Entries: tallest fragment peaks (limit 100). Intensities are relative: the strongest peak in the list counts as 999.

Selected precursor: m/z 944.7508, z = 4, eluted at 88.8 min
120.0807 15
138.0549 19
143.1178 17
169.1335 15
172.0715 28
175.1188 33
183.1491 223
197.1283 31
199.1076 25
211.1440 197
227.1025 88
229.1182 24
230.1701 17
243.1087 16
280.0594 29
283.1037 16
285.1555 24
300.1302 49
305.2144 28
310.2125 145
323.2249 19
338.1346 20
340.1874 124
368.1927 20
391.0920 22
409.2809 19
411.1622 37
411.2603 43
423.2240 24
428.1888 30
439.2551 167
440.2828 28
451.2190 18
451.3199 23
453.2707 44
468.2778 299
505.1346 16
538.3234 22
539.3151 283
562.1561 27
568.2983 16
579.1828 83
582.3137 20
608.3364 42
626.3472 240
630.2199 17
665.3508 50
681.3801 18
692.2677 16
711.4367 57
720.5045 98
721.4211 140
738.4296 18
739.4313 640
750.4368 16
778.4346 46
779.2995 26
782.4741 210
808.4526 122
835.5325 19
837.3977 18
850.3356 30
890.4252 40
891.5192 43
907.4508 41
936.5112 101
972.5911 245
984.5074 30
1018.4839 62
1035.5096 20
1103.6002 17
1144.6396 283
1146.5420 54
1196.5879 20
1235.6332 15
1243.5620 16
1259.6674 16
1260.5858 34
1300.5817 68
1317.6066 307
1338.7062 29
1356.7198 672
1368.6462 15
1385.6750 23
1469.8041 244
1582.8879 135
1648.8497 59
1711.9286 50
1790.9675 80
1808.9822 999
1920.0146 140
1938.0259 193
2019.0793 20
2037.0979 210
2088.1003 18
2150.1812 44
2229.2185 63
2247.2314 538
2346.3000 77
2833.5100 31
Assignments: 175.12 y1 +R; 720.50 y3 +LK(tmtpro); 835.53 y4 +D; 972.59 y5 +H; 1144.64 y7 +GD; 1259.67 y8 +D; 1356.72 y9 +P; 1469.80 y10 +L; 1582.89 y11 +I; 1711.93 y12 +E; 1808.98 y13 +P; 1938.03 y14 +E; 2037.10 y15 +V; 2150.18 y16 +I; 2247.23 y17 +P; 2346.30 y18 +V; 468.28 b1 +(tmtpro)-Y; 539.32 b2 +A; 626.35 b3 +S; 739.43 b4 +I; 890.43 b5 +C(triox); 1018.48 b6 +Q; 1146.54 b7 +Q; 1260.59 b8 +N; 1317.61 b9 +G; 1338.71 y9-H2O; 1790.97 y13-H2O; 1920.01 y14-H2O; 2019.08 y15-H2O; 2229.22 y17-H2O; 608.34 b3-H2O; 721.42 b4-H2O; 1243.56 b8-NH3; 1300.58 b9-NH3; 440.28 a1; 711.44 a4; 169.13 VP-CO internal; 172.07 NG internal; 183.15 PI-CO internal; 197.13 VP internal; 199.11 EP-CO internal; 211.14 PI internal; 227.10 EP internal; 229.12 VE internal; 243.11 QN internal; 280.06 C(triox)Q internal; 285.16 NGI internal; 300.13 QNG internal; 310.21 IVP internal; 340.19 PEI internal; 409.28 VPIV internal; 428.19 QQNG internal; 439.26 PIVE internal; 453.27 PEIL internal; 665.35 PIVEPE internal; 305.21 tag ion
Rank 1: (tmtpro)-YASIC(triox)QQNGIVPIVEPEILPDGDHDLK(tmtpro)R
How sure: high, 90%
Modified residues: a TMTpro tag on the N-terminus, trioxidation on C5 and a TMTpro tag on K27
Molecular formula: C153[13C]14H269N39[15N]4O53S
Precursor error: -0.2 ppm
Share of listed intensity explained: 84%
Cleavages seen: 25 of 27
Observed mass: 3774.974 Da
Order not fixed by the main ion series: G22-D23, L26-K27

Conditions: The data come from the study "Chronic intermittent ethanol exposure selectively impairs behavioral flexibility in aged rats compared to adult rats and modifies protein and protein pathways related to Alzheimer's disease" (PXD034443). The specimen is from Rattus norvegicus. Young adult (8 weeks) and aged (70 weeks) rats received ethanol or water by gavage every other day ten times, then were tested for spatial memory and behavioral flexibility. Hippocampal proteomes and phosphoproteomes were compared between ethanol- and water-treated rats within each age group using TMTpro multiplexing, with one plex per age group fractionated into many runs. Sample conditions: material: hippocampus; time: aged (70 weeks old at start); tmt mix: ethanol gavage and water gavage rats; fraction: 20. The digestion used trypsin. Measured on Q Exactive HF.